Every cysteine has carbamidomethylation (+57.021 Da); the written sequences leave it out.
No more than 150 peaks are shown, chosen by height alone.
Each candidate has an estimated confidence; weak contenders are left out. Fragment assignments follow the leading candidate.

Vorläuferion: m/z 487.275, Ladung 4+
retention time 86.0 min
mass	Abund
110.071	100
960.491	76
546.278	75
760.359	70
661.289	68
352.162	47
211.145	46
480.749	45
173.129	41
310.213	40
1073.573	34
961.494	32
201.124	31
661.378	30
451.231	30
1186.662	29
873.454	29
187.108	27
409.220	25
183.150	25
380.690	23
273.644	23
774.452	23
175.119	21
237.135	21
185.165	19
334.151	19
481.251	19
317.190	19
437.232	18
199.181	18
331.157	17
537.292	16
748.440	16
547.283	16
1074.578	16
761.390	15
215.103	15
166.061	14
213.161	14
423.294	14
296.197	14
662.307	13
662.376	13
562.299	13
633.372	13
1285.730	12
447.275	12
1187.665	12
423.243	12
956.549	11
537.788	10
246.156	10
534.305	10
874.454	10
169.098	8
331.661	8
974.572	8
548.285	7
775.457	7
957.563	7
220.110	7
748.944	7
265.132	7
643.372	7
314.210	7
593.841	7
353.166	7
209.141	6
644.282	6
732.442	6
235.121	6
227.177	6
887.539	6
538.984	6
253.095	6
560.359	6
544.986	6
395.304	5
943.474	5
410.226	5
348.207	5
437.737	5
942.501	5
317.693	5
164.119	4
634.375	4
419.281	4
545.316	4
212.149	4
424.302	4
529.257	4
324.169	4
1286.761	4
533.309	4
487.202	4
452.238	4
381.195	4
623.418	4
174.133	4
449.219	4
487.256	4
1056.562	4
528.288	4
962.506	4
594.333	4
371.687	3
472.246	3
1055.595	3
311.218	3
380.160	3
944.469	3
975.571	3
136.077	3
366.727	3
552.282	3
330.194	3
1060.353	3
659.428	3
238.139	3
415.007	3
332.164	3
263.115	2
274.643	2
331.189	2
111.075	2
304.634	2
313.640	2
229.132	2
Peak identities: 175.119: y1 +R, 246.156: y2 +A, 409.220: y3 +Y, 546.278: y4 +H, 273.644: y4 2+, 331.157: y5 2+ +D, 380.690: y6 2+ +V, 873.454: y7 +L, 437.232: y7 2+, 960.491: y8 +S, 480.749: y8 2+, 1073.573: y9 +L, 537.292: y9 2+, 1186.662: y10 +L, 593.841: y10 2+, 1285.730: y11 +V, 643.372: y11 2+, 748.440: y13 2+ +PL, 544.986: y14 3+ +H, 215.103: b2 +VD, 451.231: b4 +VH, 274.643: b5 2+ +P, 661.378: b6 +L, 331.189: b6 2+, 229.132: y2-NH3, 529.257: y4-NH3, 265.132: y4-NH3 2+, 644.282: y5-NH3, 371.687: y6-H2O 2+, 943.474: y8-NH3, 1056.562: y9-NH3, 528.288: y9-H2O 2+, 187.108: a2, 633.372: a6, 173.129: internal LS-CO, 183.150: internal PL-CO, 185.165: internal LV-CO, 199.181: internal LL-CO, 201.124: internal LS, 209.141: internal VH-CO, 211.145: internal PL, 213.161: internal LV, 227.177: internal LL, 235.121: internal HP, 237.135: internal VH, 253.095: internal DH, 296.197: internal LLS-H2O, 310.213: internal PLV, 314.210: internal LLS, 348.207: internal HPL, 352.162: internal DVH, 423.294: internal PLVL, 447.275: internal VHPL, 623.418: internal PLVLLS, 110.071: imm. H, 136.077: imm. Y, 111.075: imm. H iso1, 174.133: internal LS-CO iso1, 212.149: internal PL iso1, 238.139: internal VH iso1, 311.218: internal PLV iso1, 331.661: y5 2+ iso1, 332.164: y5 2+ iso2, 353.166: internal DVH iso1, 381.195: y6 2+ iso1, 410.226: y3 iso1, 424.302: internal PLVL iso1, 437.737: y7 2+ iso1, 452.238: b4 iso1, 481.251: y8 2+ iso1, 545.316: y14 3+ iso1, 547.283: y4 iso1, 548.285: y4 iso2, 634.375: a6 iso1, 662.376: b6 iso1, 748.944: y13 2+ iso1, 874.454: y7 iso1, 944.469: y8-NH3 iso1, 961.494: y8 iso1, 1074.578: y9 iso1, 1187.665: y10 iso1
Plausible peptides:
1) VDVHPLVLLSLVDHYAR (0.99)
Elemental formula: C90H144N24O24
Theoretical neutral mass: 1945.0785 Da
Intensity explained: 75%
Bond coverage: 15 of 16
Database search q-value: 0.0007
Precursor neutral mass: 1945.071 Da
Order not fixed by the main ion series: V1-D2

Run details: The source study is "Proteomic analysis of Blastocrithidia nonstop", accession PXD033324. Recorded for this sample: organism: Blastocrithidia nonstop; strain: p57; material: cells; extract: tryptic peptides (FASP). The digesting enzyme was trypsin. Run on LTQ Orbitrap Elite, fragmented with HCD.